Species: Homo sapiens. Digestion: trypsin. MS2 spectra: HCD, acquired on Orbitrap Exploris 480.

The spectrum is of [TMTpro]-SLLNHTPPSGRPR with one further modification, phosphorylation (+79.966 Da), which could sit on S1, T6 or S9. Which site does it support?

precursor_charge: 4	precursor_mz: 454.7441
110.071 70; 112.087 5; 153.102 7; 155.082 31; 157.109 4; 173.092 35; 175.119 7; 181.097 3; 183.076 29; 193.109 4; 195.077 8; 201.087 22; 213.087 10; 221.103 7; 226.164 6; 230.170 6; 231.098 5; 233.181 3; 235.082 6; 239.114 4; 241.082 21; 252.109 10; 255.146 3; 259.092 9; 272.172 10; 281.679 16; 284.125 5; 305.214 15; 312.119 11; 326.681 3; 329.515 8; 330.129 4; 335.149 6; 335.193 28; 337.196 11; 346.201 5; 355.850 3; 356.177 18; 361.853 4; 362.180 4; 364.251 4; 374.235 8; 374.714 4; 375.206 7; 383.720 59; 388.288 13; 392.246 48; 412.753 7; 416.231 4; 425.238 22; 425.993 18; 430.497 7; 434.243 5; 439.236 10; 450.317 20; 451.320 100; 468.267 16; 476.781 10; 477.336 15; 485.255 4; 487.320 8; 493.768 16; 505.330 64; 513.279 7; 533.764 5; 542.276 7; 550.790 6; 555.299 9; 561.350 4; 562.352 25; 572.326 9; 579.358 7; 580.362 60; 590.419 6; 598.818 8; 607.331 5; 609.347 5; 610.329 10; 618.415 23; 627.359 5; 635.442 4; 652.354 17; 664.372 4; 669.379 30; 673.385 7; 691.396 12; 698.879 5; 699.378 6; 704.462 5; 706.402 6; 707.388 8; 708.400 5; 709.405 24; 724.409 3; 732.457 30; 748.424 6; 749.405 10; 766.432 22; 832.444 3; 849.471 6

The modification is located at T6, i.e. [TMTpro]-SLLNHT[Phospho]PPSGRPR. It is T6, and not S9, that fits y6++ at 335.193, y7++ at 383.720 and y6 at 669.379. b1 at 392.246, b2 at 505.330 and b4 at 732.457: consistent with T6, not with S1.

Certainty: 99%
Marked peaks: 110.071 immonium H, 112.087 immonium R-NH3, 157.109 y1-H2O, 175.119 y1, 252.109 int. NH, 255.146 y2-NH3, 272.172 y2, 305.214 intact tag, 326.681 y6-NH3++, 335.193 y6++, 364.251 a1, 374.714 y7-H2O++, 375.206 y7-NH3++, 383.720 y7++, 392.246 b1, 425.238 y8-H3PO4++, 468.267 y4-NH3, 476.781 b6-H3PO4++, 477.336 a2, 487.320 b2-H2O, 493.768 y9-H3PO4++, 505.330 b2, 550.790 y10-H3PO4++, 555.299 y5-NH3, 572.326 y5, 590.419 a3, 607.331 y11-H3PO4++, 618.415 b3, 652.354 y6-NH3, 669.379 y6, 704.462 a4, 732.457 b4, 748.424 y7-H2O, 749.405 y7-NH3, 766.432 y7, 849.471 y8-H3PO4